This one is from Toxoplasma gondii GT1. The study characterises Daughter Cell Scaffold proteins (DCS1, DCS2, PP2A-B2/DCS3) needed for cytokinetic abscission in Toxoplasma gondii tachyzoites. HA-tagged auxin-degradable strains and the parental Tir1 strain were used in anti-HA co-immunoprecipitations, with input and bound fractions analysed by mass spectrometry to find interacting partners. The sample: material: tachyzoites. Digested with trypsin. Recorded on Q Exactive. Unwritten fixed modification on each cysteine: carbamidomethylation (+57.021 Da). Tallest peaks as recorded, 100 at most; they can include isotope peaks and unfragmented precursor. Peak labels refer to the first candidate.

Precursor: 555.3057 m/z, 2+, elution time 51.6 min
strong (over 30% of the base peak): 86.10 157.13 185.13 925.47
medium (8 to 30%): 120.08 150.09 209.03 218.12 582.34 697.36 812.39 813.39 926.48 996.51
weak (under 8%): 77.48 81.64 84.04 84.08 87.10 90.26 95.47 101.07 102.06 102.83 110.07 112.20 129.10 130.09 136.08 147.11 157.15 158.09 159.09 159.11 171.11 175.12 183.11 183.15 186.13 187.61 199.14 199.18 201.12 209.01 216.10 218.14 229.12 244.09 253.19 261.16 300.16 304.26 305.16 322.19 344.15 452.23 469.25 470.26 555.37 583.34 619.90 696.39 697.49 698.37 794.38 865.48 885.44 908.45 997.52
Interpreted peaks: 86.10: immonium L/I; 87.10: immonium L/I isotope; 120.08: immonium F; 157.13: a2; 158.09: y1-17; 175.12: y1; 185.13: b2; 186.13: b2 isotope; 201.12: internal-LD-28; 229.12: internal-LD; 261.16: internal-LF; 305.16: y2-17; 322.19: y2; 344.15: internal-LDD; 452.23: y3-17; 469.25: y3; 470.26: y3 isotope; 582.34: y4; 583.34: y4 isotope; 697.36: y5; 698.37: y5 isotope; 794.38: y6-18; 812.39: y6; 813.39: y6 isotope; 908.45: y7-17; 925.47: y7; 926.48: y7 isotope; 996.51: y8; 997.52: y8 isotope
Leading candidate: IALDDLFFR
Certainty: 0.99
Not ruled out: none found
Modifications: none; Error: +4.6 ppm; Intensity explained: 76%; Bond coverage: 8 of 8; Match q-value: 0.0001; Precursor neutral mass: 1108.597 Da